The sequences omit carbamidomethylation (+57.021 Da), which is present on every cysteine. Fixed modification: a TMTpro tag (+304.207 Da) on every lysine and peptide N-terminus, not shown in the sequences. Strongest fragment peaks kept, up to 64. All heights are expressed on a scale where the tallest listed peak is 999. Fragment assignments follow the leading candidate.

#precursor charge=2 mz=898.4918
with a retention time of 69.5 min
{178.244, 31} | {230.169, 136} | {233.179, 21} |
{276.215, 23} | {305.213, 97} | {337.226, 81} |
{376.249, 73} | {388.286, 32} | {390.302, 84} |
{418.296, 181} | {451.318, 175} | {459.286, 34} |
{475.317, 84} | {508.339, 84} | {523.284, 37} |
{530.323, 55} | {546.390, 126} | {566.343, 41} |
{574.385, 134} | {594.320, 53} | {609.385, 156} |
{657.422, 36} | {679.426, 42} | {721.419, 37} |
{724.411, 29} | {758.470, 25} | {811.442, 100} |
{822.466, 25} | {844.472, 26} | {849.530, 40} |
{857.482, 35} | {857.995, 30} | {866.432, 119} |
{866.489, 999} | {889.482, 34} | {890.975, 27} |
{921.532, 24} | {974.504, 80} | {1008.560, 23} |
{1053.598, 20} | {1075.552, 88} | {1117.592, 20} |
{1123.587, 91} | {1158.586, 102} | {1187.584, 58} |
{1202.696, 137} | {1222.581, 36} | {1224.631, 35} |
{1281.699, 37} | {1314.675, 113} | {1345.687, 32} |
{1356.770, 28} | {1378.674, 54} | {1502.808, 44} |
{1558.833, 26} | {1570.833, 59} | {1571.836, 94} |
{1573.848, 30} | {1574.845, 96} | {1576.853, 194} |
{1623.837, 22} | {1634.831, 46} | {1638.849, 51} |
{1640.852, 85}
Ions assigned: y1 = 451.318, y2 = 508.339, y3 = 609.385, y4 = 724.411, y5 = 811.442, y6 = 974.504, y7 = 1075.552, y8 = 1222.581, y10 = 1378.674, b1 = 418.296, b2 = 475.317, b3 = 574.385, b4 = 721.419, b5 = 822.466, b8 = 1187.584, y8-CH4SO = 1158.586, y10-CH4SO = 1314.675, b4-CH4SO = 657.422, b5-CH4SO = 758.470, b6-CH4SO = 921.532, b7-CH4SO = 1008.560, b8-CH4SO = 1123.587, b9-CH4SO = 1224.631, a1 = 390.302, a3 = 546.390, parent-CH4SO^2+ = 866.489, parent-H2O^2+ = 889.482, intact tag = 305.213
Putative peptide: LGVM[Oxidation]TYSDTGK
Chance of being right: 0.99
PTMs: oxidation on M4
Share of listed intensity explained: 61%
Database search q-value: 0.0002
Protein: ATP-dependent zinc metalloprotease YME1L1 (YME1L1, Q96TA2)
Precursor neutral mass: 1794.969 Da
Order taken from the database: none
Apparently also in the isolation window: AM[Oxidation]APQQGLLDK (2+), giving b2 = 523.284, y2 = 566.343, b3 = 594.320, y3 = 679.426, y5 = 849.530, b8 = 1117.592, y8 = 1202.696

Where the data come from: Organism: Homo sapiens. Sample conditions: strain: GSC456; material: glioblastoma stem cells; health: glioblastoma; fraction: 04. Peptides were generated by digestion with trypsin. Spectra from Orbitrap Fusion Lumos, fragmentation method HCD.